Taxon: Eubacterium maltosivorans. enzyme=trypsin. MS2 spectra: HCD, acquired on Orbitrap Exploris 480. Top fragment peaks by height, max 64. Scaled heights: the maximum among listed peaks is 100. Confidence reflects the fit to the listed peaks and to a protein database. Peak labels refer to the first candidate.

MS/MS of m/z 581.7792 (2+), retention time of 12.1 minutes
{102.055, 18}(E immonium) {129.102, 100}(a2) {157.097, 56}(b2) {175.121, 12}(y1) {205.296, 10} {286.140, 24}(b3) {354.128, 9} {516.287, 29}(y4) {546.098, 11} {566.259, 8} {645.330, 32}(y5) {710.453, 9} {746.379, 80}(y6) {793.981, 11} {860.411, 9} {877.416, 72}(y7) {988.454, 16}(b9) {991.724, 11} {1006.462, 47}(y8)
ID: GVEMTENNLR (prob. 99%)
Monoisotopic mass: 1161.5448 Da
Error: -0.8 ppm
Matched intensity: 86%
Bond coverage: 6 of 9
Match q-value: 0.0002
Taxon: Eubacterium maltosivorans
Measured neutral mass: 1161.544 Da